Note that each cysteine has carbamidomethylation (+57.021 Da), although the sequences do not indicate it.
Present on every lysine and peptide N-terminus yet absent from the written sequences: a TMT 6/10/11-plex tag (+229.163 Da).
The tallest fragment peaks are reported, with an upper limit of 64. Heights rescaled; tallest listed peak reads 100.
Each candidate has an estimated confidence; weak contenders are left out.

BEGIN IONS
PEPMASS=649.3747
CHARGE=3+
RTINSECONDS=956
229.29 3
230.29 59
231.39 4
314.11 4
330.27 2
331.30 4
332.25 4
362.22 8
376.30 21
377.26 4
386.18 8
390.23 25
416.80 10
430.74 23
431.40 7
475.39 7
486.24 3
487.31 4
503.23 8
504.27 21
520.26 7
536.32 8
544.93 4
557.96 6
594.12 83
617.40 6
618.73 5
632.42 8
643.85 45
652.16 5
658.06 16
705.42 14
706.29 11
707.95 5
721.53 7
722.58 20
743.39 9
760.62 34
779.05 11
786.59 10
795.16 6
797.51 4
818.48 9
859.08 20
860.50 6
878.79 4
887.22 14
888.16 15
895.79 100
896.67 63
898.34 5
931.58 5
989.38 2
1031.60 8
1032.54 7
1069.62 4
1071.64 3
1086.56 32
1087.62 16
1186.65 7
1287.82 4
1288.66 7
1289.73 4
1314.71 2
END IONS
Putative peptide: CIKPNDQQQK - 0.99
Share of listed intensity explained: 42%
Bond coverage: 8 of 9
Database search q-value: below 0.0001
Protein match: Unconventional myosin-Ia (Myo1a, O88329)
Residues the ladder does not order: P4-N5
Peak annotations:
376.30 y1
504.27 y2
632.42 y3
760.62 y4
1086.56 y7
722.58 y8^2
779.05 y9^2
390.23 b1
503.23 b2
860.50 b3
430.74 b3^2
1071.64 b5
536.32 b5^2
1186.65 b6
594.12 b6^2
1314.71 b7
658.06 b7^2
487.31 y2-17
743.39 y4-17
362.22 a1
475.39 a2
377.26 y1 M+1
1087.62 y7 M+1

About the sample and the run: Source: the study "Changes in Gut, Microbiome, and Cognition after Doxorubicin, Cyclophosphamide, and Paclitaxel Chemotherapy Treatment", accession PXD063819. Sampled organism(s): Mus musculus. Digestion protease: trypsin. Instrument = Orbitrap Eclipse. Fragments were measured at unit resolution, so match them within 0.5 m/z.